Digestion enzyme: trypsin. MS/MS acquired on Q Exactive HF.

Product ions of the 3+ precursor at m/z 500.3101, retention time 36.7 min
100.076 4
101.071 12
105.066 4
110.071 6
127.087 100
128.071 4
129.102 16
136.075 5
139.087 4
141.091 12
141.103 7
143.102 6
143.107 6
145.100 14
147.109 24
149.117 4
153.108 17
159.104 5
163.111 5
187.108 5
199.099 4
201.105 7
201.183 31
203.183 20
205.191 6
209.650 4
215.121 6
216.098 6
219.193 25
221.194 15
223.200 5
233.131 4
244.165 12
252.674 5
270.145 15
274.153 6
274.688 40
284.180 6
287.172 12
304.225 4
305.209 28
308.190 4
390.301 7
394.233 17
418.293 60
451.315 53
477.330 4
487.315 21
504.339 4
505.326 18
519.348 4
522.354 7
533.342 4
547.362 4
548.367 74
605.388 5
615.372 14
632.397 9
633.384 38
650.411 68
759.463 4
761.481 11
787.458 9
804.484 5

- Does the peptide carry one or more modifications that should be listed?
  Yes, it has an iTRAQ 8-plex tag on the N-terminus and an iTRAQ 8-plex tag on K8.

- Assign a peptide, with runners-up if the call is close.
    [+304.2054]-ISELGFPK[+304.2054] (confidence 0.90)

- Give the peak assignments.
  548.367 -> y2, 418.293 -> b1, 451.315 -> y1, 274.688 -> y2++, 305.209 -> intact tag, 487.315 -> b2-H2O, 505.326 -> b2, 390.301 -> a1, 477.330 -> a2

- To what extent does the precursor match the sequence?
  The calculated m/z is 500.3078, so the error is +4.6 ppm.

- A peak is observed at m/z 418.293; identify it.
  At m/z 418.293 the ion is b1, which denotes the first residue (I), charge 1+.

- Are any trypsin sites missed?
  Zero.

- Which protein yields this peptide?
  Collagenase 3 (MMP13, A0A452FHD3), residues 370 to 377 (not unique: other genes encoding it, 3).